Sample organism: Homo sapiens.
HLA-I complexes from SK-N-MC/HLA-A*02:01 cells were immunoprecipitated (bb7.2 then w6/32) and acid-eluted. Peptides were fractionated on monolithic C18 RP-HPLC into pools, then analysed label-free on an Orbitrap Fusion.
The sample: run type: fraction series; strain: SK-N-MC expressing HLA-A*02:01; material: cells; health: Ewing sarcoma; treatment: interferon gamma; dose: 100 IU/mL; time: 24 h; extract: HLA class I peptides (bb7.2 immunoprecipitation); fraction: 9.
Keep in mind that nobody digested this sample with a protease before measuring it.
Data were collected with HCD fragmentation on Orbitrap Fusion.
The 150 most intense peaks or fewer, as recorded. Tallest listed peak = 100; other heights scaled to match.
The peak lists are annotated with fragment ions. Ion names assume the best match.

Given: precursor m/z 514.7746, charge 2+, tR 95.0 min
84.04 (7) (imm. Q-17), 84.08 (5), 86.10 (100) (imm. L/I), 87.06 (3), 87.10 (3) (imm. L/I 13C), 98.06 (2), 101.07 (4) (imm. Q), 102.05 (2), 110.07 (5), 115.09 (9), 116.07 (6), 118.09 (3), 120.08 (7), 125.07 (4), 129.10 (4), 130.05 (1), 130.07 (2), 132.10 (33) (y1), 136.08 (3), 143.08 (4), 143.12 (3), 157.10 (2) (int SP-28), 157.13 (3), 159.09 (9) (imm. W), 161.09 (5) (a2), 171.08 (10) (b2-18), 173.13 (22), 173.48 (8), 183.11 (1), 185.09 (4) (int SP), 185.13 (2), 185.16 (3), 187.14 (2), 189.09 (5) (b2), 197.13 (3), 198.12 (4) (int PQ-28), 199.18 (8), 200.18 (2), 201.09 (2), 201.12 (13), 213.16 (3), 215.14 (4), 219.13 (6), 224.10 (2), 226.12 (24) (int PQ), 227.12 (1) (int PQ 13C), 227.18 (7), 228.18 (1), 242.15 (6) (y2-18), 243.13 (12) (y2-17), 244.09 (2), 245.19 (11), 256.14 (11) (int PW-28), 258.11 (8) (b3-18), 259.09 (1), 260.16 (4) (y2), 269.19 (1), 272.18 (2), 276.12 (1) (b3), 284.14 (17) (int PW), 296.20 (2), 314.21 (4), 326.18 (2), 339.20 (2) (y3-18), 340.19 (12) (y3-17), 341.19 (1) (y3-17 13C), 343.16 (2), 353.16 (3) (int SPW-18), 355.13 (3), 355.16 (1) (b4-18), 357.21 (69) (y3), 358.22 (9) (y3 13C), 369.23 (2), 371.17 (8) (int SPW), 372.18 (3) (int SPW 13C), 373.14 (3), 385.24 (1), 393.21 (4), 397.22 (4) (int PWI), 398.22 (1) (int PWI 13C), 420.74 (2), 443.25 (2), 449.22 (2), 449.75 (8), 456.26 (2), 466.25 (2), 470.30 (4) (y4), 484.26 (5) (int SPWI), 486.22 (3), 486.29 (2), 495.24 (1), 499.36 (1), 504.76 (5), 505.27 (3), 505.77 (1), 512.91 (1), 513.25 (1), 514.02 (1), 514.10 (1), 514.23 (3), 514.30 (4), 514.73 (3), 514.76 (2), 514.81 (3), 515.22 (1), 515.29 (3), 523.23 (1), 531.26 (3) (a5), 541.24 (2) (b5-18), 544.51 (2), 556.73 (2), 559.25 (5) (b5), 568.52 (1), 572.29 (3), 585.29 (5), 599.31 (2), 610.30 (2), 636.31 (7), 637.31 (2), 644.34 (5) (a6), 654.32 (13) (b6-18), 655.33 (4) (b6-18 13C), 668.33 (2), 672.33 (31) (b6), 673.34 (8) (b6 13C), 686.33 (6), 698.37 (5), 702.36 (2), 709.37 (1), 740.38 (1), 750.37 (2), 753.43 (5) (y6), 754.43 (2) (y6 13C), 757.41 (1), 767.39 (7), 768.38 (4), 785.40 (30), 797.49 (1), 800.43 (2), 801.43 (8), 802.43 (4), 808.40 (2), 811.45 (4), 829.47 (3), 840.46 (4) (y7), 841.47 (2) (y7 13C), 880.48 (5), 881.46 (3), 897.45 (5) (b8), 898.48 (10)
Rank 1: STSPWIPQL
Estimated probability: 0.99
Next best: none found
Intensity explained: 56% | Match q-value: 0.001 | Protein: Citron Rho-interacting kinase (CIT, O14578) | Protein positions: 152-160 | Species: Homo sapiens
Likely also present: SILEENVLL [z=2] - b2 201.12, y2 245.19, b3 314.21, b4 443.25, b5 572.29, b6 686.33, b7 785.40, y7 829.47, b8 898.48